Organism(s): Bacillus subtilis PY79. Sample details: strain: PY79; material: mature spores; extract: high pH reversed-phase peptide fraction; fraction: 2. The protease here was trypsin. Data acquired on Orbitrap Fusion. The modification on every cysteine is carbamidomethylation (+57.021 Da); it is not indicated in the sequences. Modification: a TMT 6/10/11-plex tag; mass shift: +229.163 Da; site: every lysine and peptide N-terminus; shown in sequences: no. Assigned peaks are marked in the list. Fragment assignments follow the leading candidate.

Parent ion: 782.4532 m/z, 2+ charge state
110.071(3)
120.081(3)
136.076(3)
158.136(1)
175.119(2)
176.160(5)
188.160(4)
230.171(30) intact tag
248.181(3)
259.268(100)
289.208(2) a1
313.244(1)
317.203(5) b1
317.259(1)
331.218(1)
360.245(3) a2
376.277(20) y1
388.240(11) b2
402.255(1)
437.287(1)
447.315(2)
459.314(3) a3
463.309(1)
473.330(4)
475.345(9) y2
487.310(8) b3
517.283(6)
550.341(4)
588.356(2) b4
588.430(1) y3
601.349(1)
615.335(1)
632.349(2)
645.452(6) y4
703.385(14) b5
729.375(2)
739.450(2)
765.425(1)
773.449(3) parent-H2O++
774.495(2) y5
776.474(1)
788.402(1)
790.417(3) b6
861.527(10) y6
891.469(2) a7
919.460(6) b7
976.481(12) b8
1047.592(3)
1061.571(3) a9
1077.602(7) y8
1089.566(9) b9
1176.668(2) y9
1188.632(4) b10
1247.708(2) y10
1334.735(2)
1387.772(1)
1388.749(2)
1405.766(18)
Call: SAVTDSEGIVK
Estimated probability: 99%
Close rivals: none
Mods: only the fixed ones
Formula: C62[13C]8H120N14[15N]2O23
Precursor mass error: -0.2 ppm
Intensity explained: 49%
Bond coverage: 10 of 10
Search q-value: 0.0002
From protein: Tryptophan--tRNA ligase (trpS, P21656)
Position in protein: 220-230
Neutral mass: 1562.892 Da
Order not shown by the fragments: none
Another precursor seems to contribute: TADGVDLSEAK/2 at m/z 782.44, with b2 402.255, y2 447.315, b3 517.283, y5 776.474, b6 788.402, y8 1047.592